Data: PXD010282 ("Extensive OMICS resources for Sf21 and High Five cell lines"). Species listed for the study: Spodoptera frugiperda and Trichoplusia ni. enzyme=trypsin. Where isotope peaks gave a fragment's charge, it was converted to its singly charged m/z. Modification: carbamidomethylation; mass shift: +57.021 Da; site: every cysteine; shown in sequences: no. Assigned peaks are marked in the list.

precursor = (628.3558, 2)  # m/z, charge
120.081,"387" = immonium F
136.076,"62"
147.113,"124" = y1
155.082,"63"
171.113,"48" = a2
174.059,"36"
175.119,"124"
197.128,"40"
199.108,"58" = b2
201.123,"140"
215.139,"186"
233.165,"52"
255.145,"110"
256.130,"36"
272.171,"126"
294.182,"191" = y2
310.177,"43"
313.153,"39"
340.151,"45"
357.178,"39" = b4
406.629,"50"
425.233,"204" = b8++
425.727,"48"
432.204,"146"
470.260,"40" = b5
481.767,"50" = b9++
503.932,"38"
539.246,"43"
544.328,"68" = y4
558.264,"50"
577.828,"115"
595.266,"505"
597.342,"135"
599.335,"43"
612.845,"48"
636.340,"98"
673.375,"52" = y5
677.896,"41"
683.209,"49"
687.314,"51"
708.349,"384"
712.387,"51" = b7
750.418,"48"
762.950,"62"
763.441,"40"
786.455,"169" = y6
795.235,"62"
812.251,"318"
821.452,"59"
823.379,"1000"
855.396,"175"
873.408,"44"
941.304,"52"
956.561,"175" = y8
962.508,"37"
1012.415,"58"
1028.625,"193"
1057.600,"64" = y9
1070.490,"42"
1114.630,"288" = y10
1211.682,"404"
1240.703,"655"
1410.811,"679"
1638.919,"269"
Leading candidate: (+27.99)-IGTGILEHLFK, probability 85%
Formula: C59H94N14O16
Calculated mass: 1254.6972 Da
Precursor error: -0.1 ppm
Intensity explained: 22%
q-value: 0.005
Precursor neutral mass: 1254.697 Da
Order taken from the database: none